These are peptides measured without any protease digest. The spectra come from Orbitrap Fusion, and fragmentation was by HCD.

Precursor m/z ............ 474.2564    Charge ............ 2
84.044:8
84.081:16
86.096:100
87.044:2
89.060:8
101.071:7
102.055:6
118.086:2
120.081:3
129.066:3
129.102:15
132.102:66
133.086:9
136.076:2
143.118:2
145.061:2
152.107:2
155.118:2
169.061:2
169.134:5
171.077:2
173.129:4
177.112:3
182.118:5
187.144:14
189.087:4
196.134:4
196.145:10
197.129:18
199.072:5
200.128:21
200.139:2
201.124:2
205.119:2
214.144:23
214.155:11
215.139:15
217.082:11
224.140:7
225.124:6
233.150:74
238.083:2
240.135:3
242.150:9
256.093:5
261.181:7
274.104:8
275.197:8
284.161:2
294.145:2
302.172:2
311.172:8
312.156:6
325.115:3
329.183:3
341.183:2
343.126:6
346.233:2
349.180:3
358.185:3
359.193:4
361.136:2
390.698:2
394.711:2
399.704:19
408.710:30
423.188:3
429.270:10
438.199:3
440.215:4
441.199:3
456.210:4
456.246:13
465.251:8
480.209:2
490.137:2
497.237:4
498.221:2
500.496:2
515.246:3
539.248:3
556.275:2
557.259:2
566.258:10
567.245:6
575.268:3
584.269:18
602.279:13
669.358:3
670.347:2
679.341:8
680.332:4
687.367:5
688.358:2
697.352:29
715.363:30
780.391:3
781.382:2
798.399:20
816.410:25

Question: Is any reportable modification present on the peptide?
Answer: No.

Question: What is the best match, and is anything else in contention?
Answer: QLSEGSITL - 99%

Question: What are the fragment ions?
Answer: 84.044 imm E-18, 86.096 imm L/I, 101.071 a1, 102.055 imm E, 132.102 y1, 145.061 internal-GS, 173.129 internal-LS-28, 189.087 internal-SE-28, 199.072 internal-SE-18, 201.124 internal-LS, 214.155 a2, 215.139 y2-18, 217.082 internal-SE, 224.140 b2-18, 225.124 b2-17, 233.150 y2, 242.150 b2, 256.093 internal-SEG-18, 274.104 internal-SEG, 284.161 internal-SIT-18, 302.172 internal-SIT, 311.172 b3-18, 312.156 b3-17, 329.183 b3, 346.233 y3, 359.193 internal-GSIT, 361.136 internal-SEGS, 440.215 b4-18, 441.199 b4-17, 465.251 prec-18^2, 497.237 b5-18, 498.221 b5-17, 515.246 b5, 584.269 b6-18, 602.279 b6, 687.367 a7, 688.358 y7-18, 697.352 b7-18, 715.363 b7, 798.399 b8-18, 816.410 b8

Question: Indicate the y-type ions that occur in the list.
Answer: y1, y2 and y3.